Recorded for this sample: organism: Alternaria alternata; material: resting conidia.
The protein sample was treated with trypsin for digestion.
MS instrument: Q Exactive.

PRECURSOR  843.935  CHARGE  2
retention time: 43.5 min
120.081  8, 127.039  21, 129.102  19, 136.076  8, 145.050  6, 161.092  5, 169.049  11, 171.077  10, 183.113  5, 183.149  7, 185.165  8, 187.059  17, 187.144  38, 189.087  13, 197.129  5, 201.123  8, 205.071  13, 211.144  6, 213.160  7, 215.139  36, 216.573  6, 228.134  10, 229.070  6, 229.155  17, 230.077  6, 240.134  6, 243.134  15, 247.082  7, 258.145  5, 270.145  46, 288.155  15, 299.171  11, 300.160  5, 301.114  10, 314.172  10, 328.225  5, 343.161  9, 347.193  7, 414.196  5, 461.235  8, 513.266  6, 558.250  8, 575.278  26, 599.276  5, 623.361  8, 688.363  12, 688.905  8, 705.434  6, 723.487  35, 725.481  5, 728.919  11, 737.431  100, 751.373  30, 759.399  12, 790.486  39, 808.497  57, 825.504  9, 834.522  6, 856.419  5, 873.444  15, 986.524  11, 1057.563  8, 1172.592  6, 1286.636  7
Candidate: TSVLNDALNAINNAEK
Estimated probability: 99%
Explained intensity: 30%
Bonds covered: 12 of 15
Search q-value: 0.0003
Neutral mass: 1685.855 Da
What each peak is:
y3 347.193
y4 461.235
y5 575.278
y6 688.363
y7 759.399
y8 873.444
y9 986.524
y10 1057.563
y11 1172.592
y12 1286.636
b2 189.087
b3 288.155
y1-H2O 129.102
y2-H2O 258.145
y5-NH3 558.250
y8-NH3 856.419
b2-H2O 171.077
b3-H2O 270.145
a2 161.092
ALN internal 299.171
NDA internal 301.114
LND internal 343.161
LNDA internal 414.196